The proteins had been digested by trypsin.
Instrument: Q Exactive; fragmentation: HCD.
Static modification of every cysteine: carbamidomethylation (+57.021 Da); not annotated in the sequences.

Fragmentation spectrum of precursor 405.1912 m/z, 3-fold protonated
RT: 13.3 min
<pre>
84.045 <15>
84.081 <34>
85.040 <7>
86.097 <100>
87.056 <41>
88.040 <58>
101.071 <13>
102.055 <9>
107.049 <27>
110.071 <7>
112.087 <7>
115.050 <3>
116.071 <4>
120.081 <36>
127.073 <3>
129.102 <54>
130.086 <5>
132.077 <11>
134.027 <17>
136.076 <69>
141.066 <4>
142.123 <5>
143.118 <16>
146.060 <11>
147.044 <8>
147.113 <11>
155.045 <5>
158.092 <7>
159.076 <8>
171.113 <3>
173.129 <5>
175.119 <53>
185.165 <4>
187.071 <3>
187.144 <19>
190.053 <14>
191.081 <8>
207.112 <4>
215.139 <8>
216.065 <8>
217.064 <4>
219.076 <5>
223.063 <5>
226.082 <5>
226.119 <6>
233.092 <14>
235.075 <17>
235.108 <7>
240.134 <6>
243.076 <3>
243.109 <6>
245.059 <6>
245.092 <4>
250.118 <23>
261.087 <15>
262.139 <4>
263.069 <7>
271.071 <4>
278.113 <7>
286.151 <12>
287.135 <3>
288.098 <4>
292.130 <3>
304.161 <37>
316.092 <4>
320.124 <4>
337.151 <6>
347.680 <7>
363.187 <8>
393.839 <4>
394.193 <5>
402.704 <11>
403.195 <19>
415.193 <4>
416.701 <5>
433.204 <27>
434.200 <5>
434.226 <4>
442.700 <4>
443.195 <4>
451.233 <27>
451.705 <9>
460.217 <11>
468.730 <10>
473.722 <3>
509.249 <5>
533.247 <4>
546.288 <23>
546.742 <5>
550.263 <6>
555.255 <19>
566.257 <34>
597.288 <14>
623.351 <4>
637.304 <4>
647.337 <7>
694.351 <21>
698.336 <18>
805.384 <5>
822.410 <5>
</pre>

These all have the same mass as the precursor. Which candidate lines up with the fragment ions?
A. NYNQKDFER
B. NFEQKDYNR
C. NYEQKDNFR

Choice A, NYNQKDFER.

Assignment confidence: 99%
Interpreted peaks: 84.045 -> imm. E-H2O | 84.081 -> imm. K-NH3 | 87.056 -> a1 | 88.040 -> imm. D | 101.071 -> imm. Q | 102.055 -> imm. E | 112.087 -> imm. R-NH3 | 120.081 -> imm. F | 136.076 -> imm. Y | 158.092 -> y1-NH3 | 175.119 -> y1 | 226.119 -> y3 2+ | 250.118 -> a2 | 261.087 -> b2-NH3 | 278.113 -> b2 | 286.151 -> y2-H2O | 287.135 -> y2-NH3 | 304.161 -> y2 | 347.680 -> y5 2+ | 402.704 -> y6-H2O 2+ | 403.195 -> y6-NH3 2+ | 434.200 -> y3-NH3 | 451.233 -> y3 | 460.217 -> y7-NH3 2+ | 468.730 -> y7 2+ | 550.263 -> y8 2+ | 566.257 -> y4 | 694.351 -> y5 | 805.384 -> y6-NH3 | 822.410 -> y6